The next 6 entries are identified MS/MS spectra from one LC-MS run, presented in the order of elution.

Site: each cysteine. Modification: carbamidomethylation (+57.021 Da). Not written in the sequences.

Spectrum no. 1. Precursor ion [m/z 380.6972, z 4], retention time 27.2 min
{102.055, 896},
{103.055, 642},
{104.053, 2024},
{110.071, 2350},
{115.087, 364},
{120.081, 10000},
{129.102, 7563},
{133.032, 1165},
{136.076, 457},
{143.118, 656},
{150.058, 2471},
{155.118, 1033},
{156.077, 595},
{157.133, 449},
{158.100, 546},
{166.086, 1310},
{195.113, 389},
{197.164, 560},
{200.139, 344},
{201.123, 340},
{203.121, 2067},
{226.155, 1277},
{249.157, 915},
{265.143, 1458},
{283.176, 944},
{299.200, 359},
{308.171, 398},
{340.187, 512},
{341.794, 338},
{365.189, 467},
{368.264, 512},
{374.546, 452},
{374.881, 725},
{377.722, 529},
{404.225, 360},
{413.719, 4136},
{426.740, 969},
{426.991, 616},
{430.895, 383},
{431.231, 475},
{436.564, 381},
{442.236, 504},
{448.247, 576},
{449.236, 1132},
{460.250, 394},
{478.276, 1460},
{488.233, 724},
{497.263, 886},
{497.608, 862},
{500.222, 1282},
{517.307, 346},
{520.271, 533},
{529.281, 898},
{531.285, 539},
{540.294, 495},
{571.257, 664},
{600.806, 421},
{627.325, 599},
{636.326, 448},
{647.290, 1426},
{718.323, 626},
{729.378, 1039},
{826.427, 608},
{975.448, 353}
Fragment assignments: 102.055 -> Imm-E, 104.053 -> Imm-M, 120.081 -> Imm-F, 150.058 -> y1, 431.231 -> y4-NH3, 488.233 -> b8 2+, 500.222 -> int(NRND), 600.806 -> b10 2+, 627.325 -> b11-H2O 2+, 636.326 -> b11 2+, 647.290 -> b5, 718.323 -> b6
Interpretation: FNRNDAKEPKAVM
Match confidence: fairly high
Alternatives: nothing close
Modifications: none; Source protein: Arf-GAP with dual PH domain-containing protein 1 (ADAP1, O75689); Position in protein: 163-175

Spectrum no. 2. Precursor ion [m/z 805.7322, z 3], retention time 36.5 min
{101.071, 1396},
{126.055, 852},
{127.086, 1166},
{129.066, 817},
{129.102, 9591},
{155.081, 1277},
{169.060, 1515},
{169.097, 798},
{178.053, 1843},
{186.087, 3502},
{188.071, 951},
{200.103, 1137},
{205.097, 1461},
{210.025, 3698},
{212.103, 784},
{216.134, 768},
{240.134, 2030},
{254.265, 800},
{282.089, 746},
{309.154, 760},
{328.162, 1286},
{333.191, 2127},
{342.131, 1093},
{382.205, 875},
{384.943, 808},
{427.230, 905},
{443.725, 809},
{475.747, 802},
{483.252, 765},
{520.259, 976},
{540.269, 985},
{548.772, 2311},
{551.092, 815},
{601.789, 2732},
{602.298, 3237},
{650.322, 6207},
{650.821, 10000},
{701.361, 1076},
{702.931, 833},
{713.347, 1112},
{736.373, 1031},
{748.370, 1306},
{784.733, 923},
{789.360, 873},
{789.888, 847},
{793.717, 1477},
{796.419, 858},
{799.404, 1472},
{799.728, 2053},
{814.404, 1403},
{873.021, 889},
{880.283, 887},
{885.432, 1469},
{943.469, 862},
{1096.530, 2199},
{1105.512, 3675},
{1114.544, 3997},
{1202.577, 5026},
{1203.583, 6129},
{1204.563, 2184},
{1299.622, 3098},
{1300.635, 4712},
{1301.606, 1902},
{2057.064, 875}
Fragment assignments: 101.071 -> Imm-Q, 169.060 -> b2-NH3, 186.087 -> b2, 205.097 -> y1, 240.134 -> int(PAA), 328.162 -> b7-NH3 2+, 333.191 -> y2, 382.205 -> int(PAAAA), 483.252 -> int(PAAAAT), 520.259 -> b12-H2O 2+, 548.772 -> b13-H2O 2+, 601.789 -> y11 2+, 650.322 -> y12 2+, 650.821 -> y12 2+ isotope, 736.373 -> y6, 814.404 -> b9, 885.432 -> b10, 1096.530 -> b13-H2O, 1105.512 -> y10, 1114.544 -> b13, 1202.577 -> y11, 1203.583 -> y11 isotope, 1299.622 -> y12, 1300.635 -> y12 isotope
Interpretation: GQSSSKPAAAATGPPPGNTSSTQKW picked at isotope +2
Match confidence: fairly high
Alternatives: nothing close
Modifications: none; Source protein: Activity-dependent neuroprotector homeobox protein (ADNP, Q9H2P0); Position in protein: 422-446

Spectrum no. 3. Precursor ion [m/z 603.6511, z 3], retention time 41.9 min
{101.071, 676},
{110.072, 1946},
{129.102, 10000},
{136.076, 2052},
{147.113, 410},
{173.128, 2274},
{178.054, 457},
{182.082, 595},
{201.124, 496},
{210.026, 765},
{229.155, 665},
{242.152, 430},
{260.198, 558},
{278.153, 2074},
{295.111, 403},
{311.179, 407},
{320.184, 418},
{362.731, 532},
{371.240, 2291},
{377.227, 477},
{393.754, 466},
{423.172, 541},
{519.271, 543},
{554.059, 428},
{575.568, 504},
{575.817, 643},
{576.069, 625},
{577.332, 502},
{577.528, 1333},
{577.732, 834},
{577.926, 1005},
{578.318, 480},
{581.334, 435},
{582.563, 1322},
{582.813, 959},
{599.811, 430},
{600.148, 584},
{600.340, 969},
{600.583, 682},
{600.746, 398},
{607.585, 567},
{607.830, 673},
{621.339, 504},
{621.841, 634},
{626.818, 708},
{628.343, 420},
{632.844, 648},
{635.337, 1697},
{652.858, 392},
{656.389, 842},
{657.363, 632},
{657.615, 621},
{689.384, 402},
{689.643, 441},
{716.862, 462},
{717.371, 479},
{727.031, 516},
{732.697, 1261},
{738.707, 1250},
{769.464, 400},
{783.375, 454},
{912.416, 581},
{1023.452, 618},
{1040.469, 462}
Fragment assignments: 101.071 -> Imm-Q, 136.076 -> Imm-Y, 278.153 -> y2, 320.184 -> b6-NH3 2+, 377.227 -> y3, 626.818 -> b11-NH3 2+, 635.337 -> b11 2+, 656.389 -> b6, 716.862 -> b12 2+, 769.464 -> b7, 783.375 -> y6, 912.416 -> y7, 1023.452 -> y8-NH3, 1040.469 -> y8
Interpretation: RVKGTNIQENEYVKM
Match confidence: high
Alternatives: nothing close
Modifications: none; Source protein: Protein pelota homolog (PELO, Q9BRX2); Position in protein: 82-96

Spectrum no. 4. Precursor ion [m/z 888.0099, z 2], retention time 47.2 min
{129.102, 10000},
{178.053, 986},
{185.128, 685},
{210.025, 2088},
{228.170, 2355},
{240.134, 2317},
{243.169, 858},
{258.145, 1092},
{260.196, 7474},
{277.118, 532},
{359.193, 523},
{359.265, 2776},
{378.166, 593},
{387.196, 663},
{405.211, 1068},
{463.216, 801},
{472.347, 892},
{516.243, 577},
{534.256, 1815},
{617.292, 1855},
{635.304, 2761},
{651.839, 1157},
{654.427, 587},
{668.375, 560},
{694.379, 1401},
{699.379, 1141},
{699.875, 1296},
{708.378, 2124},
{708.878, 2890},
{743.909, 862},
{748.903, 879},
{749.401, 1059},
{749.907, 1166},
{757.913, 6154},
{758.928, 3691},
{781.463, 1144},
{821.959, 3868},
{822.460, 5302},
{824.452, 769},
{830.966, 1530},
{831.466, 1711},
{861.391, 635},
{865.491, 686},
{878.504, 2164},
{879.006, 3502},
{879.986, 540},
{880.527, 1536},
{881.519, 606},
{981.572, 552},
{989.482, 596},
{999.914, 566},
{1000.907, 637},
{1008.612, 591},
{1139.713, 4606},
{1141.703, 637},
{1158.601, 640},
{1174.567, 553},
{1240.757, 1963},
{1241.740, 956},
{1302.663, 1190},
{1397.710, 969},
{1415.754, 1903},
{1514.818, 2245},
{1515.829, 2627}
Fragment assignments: 228.170 -> int(VK), 240.134 -> b2-H2O, 243.169 -> y2-NH3, 258.145 -> b2, 260.196 -> y2, 277.118 -> int(EF), 359.265 -> y3, 378.166 -> int(FET), 387.196 -> b3-H2O, 405.211 -> b3, 472.347 -> y4, 516.243 -> b4-H2O, 534.256 -> b4, 617.292 -> b5-H2O, 635.304 -> b5, 651.839 -> b11 2+, 668.375 -> int(PEKANK), 699.379 -> b12-H2O 2+, 699.875 -> b12-NH3 2+, 708.378 -> b12 2+, 708.878 -> b12 2+ isotope, 748.903 -> b13-H2O 2+, 749.401 -> b13-NH3 2+, 749.907 -> b13-NH3 2+ isotope, 757.913 -> b13 2+, 758.928 -> y13 2+, 821.959 -> b14 2+, 822.460 -> b14 2+ isotope, 861.391 -> b7, 878.504 -> precursor-H2O 2+, 879.006 -> precursor-NH3 2+, 989.482 -> b8, 1139.713 -> y10, 1174.567 -> b10, 1240.757 -> y11, 1302.663 -> b11, 1415.754 -> b12, 1514.818 -> b13, 1515.829 -> b13 isotope
Interpretation: KEFETPEKANKIVKL picked at isotope +1
Match confidence: high
Alternatives: nothing close
Modifications: none; Source protein: Nucleolar protein 58 (NOP58, Q9Y2X3); Position in protein: 30-44

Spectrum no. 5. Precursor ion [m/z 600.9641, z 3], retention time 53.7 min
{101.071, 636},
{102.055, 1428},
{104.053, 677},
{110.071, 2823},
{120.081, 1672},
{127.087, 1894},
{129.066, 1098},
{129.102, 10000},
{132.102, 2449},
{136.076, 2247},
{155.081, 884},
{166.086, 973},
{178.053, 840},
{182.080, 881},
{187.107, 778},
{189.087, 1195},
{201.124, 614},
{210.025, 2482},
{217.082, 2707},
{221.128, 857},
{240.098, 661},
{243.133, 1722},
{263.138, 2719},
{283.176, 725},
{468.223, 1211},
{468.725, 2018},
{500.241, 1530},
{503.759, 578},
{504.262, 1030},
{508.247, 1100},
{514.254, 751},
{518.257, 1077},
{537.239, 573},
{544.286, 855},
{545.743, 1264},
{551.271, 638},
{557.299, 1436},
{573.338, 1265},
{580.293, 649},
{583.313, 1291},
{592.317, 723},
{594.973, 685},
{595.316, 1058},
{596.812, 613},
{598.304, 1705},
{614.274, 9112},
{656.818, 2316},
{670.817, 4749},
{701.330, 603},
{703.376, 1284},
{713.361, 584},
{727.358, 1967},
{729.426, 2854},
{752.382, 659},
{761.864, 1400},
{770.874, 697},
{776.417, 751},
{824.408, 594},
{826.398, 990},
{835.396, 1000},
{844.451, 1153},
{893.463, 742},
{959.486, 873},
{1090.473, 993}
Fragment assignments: 101.071 -> Imm-Q, 102.055 -> Imm-E, 110.071 -> Imm-H, 127.087 -> a2, 132.102 -> y1, 155.081 -> b2, 243.133 -> y2-H2O, 545.743 -> b10 2+, 614.274 -> b11 2+, 670.817 -> b12 2+, 727.358 -> b13 2+, 761.864 -> b14-H2O 2+, 770.874 -> b14 2+, 826.398 -> b15-H2O 2+, 835.396 -> b15 2+, 1090.473 -> b10
Interpretation: GPPDRCQHAAHIISEL
Match confidence: fairly high
Alternatives: nothing close
Modifications: only the fixed ones; Source protein: Far upstream element-binding protein 3 (FUBP3, Q96I24); Position in protein: 305-320

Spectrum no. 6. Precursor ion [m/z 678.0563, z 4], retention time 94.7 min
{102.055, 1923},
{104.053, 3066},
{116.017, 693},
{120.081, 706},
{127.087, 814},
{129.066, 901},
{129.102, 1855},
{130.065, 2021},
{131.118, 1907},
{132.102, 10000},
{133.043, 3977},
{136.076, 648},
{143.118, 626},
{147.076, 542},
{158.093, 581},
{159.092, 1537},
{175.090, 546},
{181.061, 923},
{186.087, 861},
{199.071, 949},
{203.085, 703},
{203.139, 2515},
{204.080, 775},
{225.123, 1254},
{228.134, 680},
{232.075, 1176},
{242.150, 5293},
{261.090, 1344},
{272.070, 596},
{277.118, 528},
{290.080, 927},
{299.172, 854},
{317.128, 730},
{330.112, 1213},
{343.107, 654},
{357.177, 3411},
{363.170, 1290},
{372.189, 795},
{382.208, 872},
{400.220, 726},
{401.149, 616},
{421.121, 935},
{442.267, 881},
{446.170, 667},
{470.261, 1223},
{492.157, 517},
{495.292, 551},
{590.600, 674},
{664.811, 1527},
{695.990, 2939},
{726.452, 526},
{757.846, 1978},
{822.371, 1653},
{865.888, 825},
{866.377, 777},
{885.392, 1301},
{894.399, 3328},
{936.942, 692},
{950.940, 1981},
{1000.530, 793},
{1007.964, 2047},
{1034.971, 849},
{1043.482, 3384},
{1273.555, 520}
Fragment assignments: 102.055 -> Imm-E, 104.053 -> Imm-M, 132.102 -> y1, 133.043 -> Imm-C(cam), 158.093 -> int(NA-CO), 159.092 -> Imm-W, 175.090 -> int(AM-CO), 186.087 -> int(NA), 203.085 -> int(AM), 203.139 -> y2, 204.080 -> int(CA-CO), 225.123 -> b2-NH3, 228.134 -> int(LN), 232.075 -> int(CA), 242.150 -> b2, 261.090 -> int(ME), 272.070 -> int(EC-H2O), 290.080 -> int(EC), 299.172 -> int(LNA), 317.128 -> int(NAM), 357.177 -> b3, 363.170 -> y3, 372.189 -> int(SGLN), 421.121 -> int(MEC), 442.267 -> a4, 446.170 -> int(NAME), 470.261 -> b4, 492.157 -> int(AMEC), 664.811 -> b11 2+, 695.990 -> b18 3+, 726.452 -> b6, 757.846 -> b12 2+, 822.371 -> b13 2+, 865.888 -> b14 2+, 885.392 -> b15-H2O 2+, 894.399 -> b15 2+, 950.940 -> b16 2+, 1007.964 -> b17 2+, 1034.971 -> b18-NH3 2+, 1043.482 -> b18 2+
Interpretation: LQDIKKPDCDDWESGLNAMECAL picked at isotope +1
Match confidence: high
Alternatives: nothing close
Modifications: only the fixed ones; Source protein: Ferritin heavy chain (FTH1, P02794); Position in protein: 83-105

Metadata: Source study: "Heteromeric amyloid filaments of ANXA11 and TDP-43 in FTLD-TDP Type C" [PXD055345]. Source organism: Homo sapiens. Experimental condition: material: prefrontal cortex, sarkosyl-insoluble filament extract; clinical group: FTLD-TDP type C; extract: sarkosyl-insoluble, chymotrypsin digest; fraction: 3. Enzyme used for proteolysis: chymotrypsin. The fragmentation method was HCD, and the measurements were made on Q Exactive Plus.